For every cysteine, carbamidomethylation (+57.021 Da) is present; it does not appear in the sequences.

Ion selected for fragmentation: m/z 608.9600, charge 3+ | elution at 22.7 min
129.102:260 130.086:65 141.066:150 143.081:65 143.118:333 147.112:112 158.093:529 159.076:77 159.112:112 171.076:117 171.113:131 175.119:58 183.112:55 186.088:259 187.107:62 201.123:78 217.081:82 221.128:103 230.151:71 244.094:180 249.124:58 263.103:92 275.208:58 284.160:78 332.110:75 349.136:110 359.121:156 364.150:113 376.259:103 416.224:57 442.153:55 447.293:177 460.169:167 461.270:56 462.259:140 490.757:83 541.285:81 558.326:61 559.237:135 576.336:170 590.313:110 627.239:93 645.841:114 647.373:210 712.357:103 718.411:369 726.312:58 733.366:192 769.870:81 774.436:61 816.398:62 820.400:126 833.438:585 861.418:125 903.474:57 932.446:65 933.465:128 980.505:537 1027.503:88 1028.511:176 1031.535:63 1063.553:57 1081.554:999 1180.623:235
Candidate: NATDDQVTFDAAEATKK
Match confidence: secure
Competing matches: none found
Mods: none
Molecular formula: C76H121N21O31
Calculated monoisotopic mass: 1823.8537 Da
Precursor error: +2.4 ppm
Intensity explained: 71%
Bonds covered: 14 of 16
Protein: Isocitrate dehydrogenase [NADP] (ANACAC_00151, B0M9I3)
Protein positions: 50-66
Species: Anaerostipes caccae
Precursor neutral mass: 1823.858 Da
Order not fixed by the main ion series: N1-A2, D5-Q6
Identified fragments: 129.10: y1-H2O, 130.09: y1-NH3, 143.08: internal-AA, 147.11: y1, 158.09: a2, 183.11: internal-VT-H2O, 186.09: b2, 201.12: internal-VT, 217.08: internal-TD, 221.13: internal-TF-CO, 230.15: internal-TK, 244.09: internal-DQ, 249.12: internal-TF, 263.10: internal-FD, 275.21: y2, 332.11: internal-TDD, 359.12: internal-DDQ, 364.15: internal-TFD, 376.26: y3, 447.29: y4, 460.17: internal-TDDQ, 490.76: y9^2, 541.29: y10^2, 558.33: y5-H2O, 576.34: y5, 627.24: b6-H2O, 645.84: y12-H2O^2, 647.37: y6, 712.36: y13^2, 718.41: y7, 726.31: b7-H2O, 769.87: y14^2, 820.40: y15^2, 833.44: y8, 980.51: y9, 1063.55: y10-H2O, 1081.55: y10, 1180.62: y11
Probable co-eluting peptide: SVQEALEVTNK/2 at m/z 609.32, with 187.11: b2, 461.27: y4, 590.31: y5, 774.44: y7, 903.47: y8, 1031.54: y9

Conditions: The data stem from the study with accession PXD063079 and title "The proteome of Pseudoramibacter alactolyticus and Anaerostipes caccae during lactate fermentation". The study's record names Anaerostipes caccae and Pseudoramibacter alactolyticus. Peptides were generated by digestion with trypsin. Instrument: Q Exactive; fragmentation: HCD.